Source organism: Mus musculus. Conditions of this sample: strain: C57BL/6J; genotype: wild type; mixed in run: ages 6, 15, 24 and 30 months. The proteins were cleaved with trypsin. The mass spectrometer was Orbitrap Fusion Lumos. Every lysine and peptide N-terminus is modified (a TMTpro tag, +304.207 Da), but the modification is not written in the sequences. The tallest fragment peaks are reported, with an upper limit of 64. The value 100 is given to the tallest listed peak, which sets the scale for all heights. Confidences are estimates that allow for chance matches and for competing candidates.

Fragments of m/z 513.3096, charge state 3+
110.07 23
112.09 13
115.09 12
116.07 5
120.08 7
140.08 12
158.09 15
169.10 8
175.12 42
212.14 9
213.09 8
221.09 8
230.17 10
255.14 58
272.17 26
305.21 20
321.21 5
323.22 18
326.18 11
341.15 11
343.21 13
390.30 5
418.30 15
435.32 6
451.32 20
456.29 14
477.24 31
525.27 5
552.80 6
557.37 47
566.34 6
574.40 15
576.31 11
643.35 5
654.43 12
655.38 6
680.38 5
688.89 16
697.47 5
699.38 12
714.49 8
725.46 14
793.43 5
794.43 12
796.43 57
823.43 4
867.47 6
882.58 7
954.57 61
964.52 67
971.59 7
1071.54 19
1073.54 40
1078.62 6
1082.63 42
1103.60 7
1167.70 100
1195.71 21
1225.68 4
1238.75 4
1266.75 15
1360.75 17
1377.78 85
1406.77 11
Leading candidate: LRPAPDQLAPR
Confidence: 99%
Calculated monoisotopic mass: 1536.9061 Da; Mass error: +0.6 ppm; Backbone bonds with an ion: 10 of 10; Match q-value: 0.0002
Ions assigned: y1 at 175.12; y2 at 272.17; y3 at 343.21; y4 at 456.29; y6 at 699.38; y7 at 796.43; y8 at 867.47; y9 at 964.52; b1 at 418.30; b2 at 574.40; b6 at 954.57; b7 at 1082.63; b8 at 1195.71; b9 at 1266.75; y1-NH3 at 158.09; y2-NH3 at 255.14; y3-NH3 at 326.18; y10-NH3 at 1103.60; b2-NH3 at 557.37; b3-NH3 at 654.43; b4-NH3 at 725.46; a1 at 390.30; a9 at 1238.75; internal-PA at 169.10; internal-PD at 213.09; internal-PDQ at 341.15; internal-PDQLA at 525.27; imm R-NH3 at 112.09; cleaved tag at 305.21